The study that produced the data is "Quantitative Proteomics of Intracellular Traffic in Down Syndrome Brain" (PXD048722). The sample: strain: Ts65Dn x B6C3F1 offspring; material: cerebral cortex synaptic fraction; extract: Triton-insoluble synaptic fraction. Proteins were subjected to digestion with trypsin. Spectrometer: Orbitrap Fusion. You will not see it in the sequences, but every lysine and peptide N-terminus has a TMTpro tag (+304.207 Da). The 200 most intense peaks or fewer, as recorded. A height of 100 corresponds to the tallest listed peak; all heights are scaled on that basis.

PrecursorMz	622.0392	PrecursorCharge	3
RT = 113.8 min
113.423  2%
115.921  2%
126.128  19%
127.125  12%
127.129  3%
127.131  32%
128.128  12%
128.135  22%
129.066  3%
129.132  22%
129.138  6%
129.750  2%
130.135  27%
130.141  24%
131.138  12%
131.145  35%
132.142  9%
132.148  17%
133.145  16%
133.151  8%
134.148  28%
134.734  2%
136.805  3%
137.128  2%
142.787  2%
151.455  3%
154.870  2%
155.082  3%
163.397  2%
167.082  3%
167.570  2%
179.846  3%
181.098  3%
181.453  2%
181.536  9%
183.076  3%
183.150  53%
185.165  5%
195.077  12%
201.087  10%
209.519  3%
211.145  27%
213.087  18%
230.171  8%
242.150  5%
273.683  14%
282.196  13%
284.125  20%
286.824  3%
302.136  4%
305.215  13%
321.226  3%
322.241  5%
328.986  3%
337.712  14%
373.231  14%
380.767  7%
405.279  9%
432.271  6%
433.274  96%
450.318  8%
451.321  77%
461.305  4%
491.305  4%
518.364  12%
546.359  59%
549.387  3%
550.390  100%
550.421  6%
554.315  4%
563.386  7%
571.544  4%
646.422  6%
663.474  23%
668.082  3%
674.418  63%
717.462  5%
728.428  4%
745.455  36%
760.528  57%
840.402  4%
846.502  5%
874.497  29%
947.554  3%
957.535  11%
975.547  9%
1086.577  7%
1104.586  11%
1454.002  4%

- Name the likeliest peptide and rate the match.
  QLQAETEPIVK - 99%

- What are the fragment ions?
  tag reporter	126.128
tag reporter	127.125
tag reporter	127.129
tag reporter	127.131
tag reporter	128.128
tag reporter	128.135
tag reporter	129.132
tag reporter	129.138
tag reporter	130.135
tag reporter	130.141
tag reporter	131.138
tag reporter	131.145
tag reporter	132.142
tag reporter	132.148
tag reporter	133.145
tag reporter	133.151
tag reporter	134.148
internal AE-H2O	183.076
internal PI-CO	183.150
internal AE	201.087
internal PI	211.145
internal LQ	242.150
internal AET-H2O	284.125
internal AET	302.136
whole tag	305.215
y4^2	380.767
a1	405.279
b1	433.274
y1	451.321
a2	518.364
b2	546.359
y2	550.390
a3	646.422
y3	663.474
b3	674.418
a4	717.462
b4-NH3	728.428
b4	745.455
y4	760.528
a5	846.502
b5	874.497
a6	947.554
b6-H2O	957.535
b6	975.547
b7-H2O	1086.577
b7	1104.586

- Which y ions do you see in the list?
  y1, y2, y3 and y4.

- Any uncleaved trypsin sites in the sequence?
  Missed cleavages: none.

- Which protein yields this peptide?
  Eukaryotic translation initiation factor 3 subunit E (Eif3e, P60229), residues 83 to 93.